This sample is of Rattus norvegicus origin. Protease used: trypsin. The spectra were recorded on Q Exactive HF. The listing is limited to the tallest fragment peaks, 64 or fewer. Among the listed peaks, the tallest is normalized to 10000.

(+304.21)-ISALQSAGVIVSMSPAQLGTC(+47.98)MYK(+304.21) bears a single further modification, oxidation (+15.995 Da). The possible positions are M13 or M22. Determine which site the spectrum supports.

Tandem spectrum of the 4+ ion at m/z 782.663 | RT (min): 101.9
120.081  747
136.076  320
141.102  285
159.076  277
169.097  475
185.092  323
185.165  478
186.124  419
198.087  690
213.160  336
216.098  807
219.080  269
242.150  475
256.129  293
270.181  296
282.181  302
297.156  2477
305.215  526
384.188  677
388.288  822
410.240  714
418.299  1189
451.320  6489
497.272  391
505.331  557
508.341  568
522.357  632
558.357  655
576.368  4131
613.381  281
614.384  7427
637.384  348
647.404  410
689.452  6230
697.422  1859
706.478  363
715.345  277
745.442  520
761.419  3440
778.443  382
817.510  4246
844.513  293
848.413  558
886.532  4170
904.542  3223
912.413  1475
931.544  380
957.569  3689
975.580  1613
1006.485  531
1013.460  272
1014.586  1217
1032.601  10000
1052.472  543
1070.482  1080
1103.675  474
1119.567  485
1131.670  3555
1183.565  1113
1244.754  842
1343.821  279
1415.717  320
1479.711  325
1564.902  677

M22 fits y3+ at 761.419, y4+ at 912.413 and y7+ at 1183.565; the alternative, M13, fails to. It is on M22, making the peptide (+304.21)-ISALQSAGVIVSMSPAQLGTC(+47.98)M(+15.99)YK(+304.21).

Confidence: 90%
What each peak is: 136.076 = imm(Y) | 141.102 = int(PA-CO) | 159.076 = int(SA) | 169.097 = int(PA) | 185.092 = int(SP) | 185.165 = int(VI-CO) | 198.087 = int(QS-H2O) | 213.160 = int(VI) | 216.098 = int(QS) | 219.080 = int(SM) | 242.150 = int(LQ) | 256.129 = int(SPA) | 270.181 = int(GVI) | 297.156 = int(PAQ) | 305.215 = whole tag | 384.188 = int(SPAQ) | 410.240 = int(PAQL) | 418.299 = b1+ | 451.320 = y1+ | 505.331 = b2+ | 558.357 = b3-H2O+ | 576.368 = b3+ | 614.384 = y2+ | 689.452 = b4+ | 697.422 = y3-CH4SO+ | 761.419 = y3+ | 817.510 = b5+ | 848.413 = y4-CH4SO+ | 886.532 = b6-H2O+ | 904.542 = b6+ | 912.413 = y4+ | 957.569 = b7-H2O+ | 975.580 = b7+ | 1006.485 = y6-CH4SO+ | 1013.460 = y5+ | 1014.586 = b8-H2O+ | 1032.601 = b8+ | 1052.472 = y6-H2O+ | 1070.482 = y6+ | 1103.675 = a9+ | 1119.567 = y7-CH4SO+ | 1131.670 = b9+ | 1183.565 = y7+ | 1244.754 = b10+ | 1343.821 = b11+ | 1415.717 = y10-CH4SO+ | 1479.711 = y10+